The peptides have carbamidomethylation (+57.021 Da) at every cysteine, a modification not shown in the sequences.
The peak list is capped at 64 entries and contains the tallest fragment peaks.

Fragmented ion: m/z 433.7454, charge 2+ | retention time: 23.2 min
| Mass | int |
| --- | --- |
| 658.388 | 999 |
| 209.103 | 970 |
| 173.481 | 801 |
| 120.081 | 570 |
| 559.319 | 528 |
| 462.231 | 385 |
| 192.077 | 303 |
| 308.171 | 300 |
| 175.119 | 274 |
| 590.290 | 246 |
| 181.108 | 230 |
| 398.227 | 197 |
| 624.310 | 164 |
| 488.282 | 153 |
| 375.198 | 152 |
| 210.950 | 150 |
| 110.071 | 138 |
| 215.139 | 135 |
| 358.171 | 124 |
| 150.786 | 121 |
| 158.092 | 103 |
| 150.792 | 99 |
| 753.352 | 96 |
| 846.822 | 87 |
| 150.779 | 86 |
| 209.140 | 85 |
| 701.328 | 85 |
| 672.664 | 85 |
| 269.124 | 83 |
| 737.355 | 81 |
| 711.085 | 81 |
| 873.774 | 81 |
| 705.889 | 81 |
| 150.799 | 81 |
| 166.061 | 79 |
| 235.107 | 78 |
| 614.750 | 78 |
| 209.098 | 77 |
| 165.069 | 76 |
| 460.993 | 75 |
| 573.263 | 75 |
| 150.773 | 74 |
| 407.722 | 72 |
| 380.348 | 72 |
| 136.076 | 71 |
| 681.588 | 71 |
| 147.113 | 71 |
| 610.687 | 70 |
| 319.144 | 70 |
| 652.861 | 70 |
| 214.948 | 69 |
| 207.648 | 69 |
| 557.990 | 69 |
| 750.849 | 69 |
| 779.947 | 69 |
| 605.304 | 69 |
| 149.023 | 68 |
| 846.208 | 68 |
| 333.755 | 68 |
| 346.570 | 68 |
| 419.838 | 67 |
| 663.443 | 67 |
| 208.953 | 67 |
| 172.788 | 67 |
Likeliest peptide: AHVALAER
Match confidence: 99%
Calculated monoisotopic mass: 865.4770 Da
Precursor error: -0.9 ppm
Matched intensity: 41%
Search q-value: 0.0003
Species: Chlamydomonas reinhardtii
Precursor neutral mass: 865.476 Da
Peak annotations: 658.388 = y6, 209.103 = b2, 559.319 = y5, 308.171 = b3, 175.119 = y1, 181.108 = a2, 398.227 = y7²⁺, 488.282 = y4, 375.198 = y3, 110.071 = H immonium, 358.171 = y3-NH3, 158.092 = y1-NH3

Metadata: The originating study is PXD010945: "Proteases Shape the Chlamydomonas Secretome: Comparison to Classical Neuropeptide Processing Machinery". Sample from Chlamydomonas reinhardtii. Protease: trypsin. Fragmentation by HCD; spectra measured on Orbitrap Fusion.